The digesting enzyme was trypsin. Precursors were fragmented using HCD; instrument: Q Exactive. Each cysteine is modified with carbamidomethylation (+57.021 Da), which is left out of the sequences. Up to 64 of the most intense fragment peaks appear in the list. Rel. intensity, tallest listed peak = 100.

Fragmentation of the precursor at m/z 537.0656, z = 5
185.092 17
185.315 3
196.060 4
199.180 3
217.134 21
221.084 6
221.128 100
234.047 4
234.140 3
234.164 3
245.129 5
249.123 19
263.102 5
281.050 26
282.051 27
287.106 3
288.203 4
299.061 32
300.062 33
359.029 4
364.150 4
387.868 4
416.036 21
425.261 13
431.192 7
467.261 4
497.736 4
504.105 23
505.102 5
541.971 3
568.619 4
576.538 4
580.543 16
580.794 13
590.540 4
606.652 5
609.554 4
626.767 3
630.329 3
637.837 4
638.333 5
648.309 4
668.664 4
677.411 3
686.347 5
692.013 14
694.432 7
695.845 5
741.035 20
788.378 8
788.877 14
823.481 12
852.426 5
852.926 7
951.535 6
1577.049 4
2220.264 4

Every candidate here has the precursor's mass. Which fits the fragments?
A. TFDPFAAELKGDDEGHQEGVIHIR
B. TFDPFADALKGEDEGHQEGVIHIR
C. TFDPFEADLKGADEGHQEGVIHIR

TFDPFADALKGEDEGHQEGVIHIR (B).

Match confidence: 99%
Interpreted peaks: 221.128 is a2; 741.035 is y20+++; 249.123 is b2; 692.013 is y19+++; 788.877 is y14++ M+1; 425.261 is y3; 823.481 is y7; 788.378 is y14++; 694.432 is y6; 852.926 is y15++ M+1; 431.192 is int. DPFA; 951.535 is y8; 686.347 is y12-H2O++; 852.426 is y15++; 638.333 is y11++ M+1; 637.837 is y11++; 568.619 is y15+++; 467.261 is y8-H2O++; 288.203 is y2; 364.150 is b3; 677.411 is y6-NH3